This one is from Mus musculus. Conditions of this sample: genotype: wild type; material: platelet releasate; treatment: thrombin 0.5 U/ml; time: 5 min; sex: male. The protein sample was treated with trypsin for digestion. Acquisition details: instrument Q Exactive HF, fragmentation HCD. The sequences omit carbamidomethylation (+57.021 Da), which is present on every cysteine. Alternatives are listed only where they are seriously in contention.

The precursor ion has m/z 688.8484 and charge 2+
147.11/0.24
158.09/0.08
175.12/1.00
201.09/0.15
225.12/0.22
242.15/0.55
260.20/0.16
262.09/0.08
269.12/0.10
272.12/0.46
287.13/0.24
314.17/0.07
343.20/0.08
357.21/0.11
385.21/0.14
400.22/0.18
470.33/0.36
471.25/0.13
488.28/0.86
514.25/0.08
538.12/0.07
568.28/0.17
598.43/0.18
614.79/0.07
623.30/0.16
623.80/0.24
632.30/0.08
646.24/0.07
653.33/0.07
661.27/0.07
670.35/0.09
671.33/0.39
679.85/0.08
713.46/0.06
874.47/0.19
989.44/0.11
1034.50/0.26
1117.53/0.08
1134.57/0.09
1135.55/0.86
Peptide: unidentified
Neutral mass: 1375.682 Da